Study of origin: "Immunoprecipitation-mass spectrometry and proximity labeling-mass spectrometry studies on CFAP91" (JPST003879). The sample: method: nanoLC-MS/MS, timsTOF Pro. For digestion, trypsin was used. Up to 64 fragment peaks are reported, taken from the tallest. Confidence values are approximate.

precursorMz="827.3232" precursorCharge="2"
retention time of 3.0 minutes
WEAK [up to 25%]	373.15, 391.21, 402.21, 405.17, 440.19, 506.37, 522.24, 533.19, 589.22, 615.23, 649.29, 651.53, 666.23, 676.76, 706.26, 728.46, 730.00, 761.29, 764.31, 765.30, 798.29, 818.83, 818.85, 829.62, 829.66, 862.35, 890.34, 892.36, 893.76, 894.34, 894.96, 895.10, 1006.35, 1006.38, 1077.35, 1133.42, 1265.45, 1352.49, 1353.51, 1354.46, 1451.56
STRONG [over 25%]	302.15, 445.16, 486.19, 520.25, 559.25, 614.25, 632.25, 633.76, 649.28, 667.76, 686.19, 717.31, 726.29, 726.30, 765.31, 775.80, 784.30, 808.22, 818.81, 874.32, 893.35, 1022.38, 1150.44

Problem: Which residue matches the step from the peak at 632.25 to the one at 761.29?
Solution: Gap of 129.04 observed, consistent with residue mass 129.04 for glutamate (E).

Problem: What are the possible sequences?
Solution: SDVSDQEEDEESER (prob. 0.99)

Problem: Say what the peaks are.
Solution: y(4) 520.25, y(5) 649.28, y(6) 764.31, y(7) 893.35, y(8) 1022.38, y(9) 1150.44, y(11) 1352.49, y(11) 2+ 676.76, y(12) 1451.56, y(12) 2+ 726.29, b(6) 632.25, b(7) 761.29, b(8) 890.34, y(9)-NH3 1133.42, y(11)-H2O 2+ 667.76, b(5)-H2O 486.19, b(6)-H2O 614.25, b(6)-NH3 615.23, precursor-NH3 2+ 818.81

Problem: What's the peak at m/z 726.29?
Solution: m/z 726.29 represents y(12) 2+, namely the last 12 residues (VSDQEEDEESER), charge 2+.

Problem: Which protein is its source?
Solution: Pericentriolar material 1 protein (Pcm1, Q9R0L6), residues 1766 to 1779.